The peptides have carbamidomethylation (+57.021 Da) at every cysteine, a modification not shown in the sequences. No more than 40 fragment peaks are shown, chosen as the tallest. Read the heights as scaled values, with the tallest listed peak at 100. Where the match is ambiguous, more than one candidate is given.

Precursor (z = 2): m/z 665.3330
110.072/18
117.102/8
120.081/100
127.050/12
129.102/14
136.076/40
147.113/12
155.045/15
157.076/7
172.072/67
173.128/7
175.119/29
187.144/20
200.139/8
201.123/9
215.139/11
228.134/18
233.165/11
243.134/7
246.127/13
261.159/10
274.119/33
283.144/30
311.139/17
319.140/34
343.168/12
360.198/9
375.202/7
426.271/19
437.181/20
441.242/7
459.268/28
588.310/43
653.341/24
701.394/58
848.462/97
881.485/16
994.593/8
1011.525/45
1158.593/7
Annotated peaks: [(120.08, "immonium F"), (848.46, "y7"), (172.07, "b2"), (701.39, "y6"), (1011.53, "y8"), (588.31, "y5"), (136.08, "immonium Y"), (319.14, "b3"), (283.14, "int FY-28"), (175.12, "y1"), (459.27, "y4"), (311.14, "int FY"), (155.05, "b2-17"), (233.17, "int FI-28"), (215.14, "int IE-28"), (261.16, "int FI"), (360.20, "y3"), (243.13, "int IE"), (1158.59, "y9")]
Best match: GNFYFIEVNAR, probability 99%
Modified residues: none | Formula: C62H88N16O17 | Monoisotopic mass: 1328.6513 Da | Backbone bonds with an ion: 8 of 10 | Neutral mass: 1328.651 Da

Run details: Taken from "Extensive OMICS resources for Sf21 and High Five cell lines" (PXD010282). Organisms in this study: Spodoptera frugiperda and Trichoplusia ni. The sample: strain: Sf21; material: cells; extract: tryptic peptides, high pH reversed-phase prefractionated; method: MaxQuant Andromeda peak list, HCD FTMS. The digestion used trypsin. Fragments with a clear isotope pattern were recalculated as singly charged ions.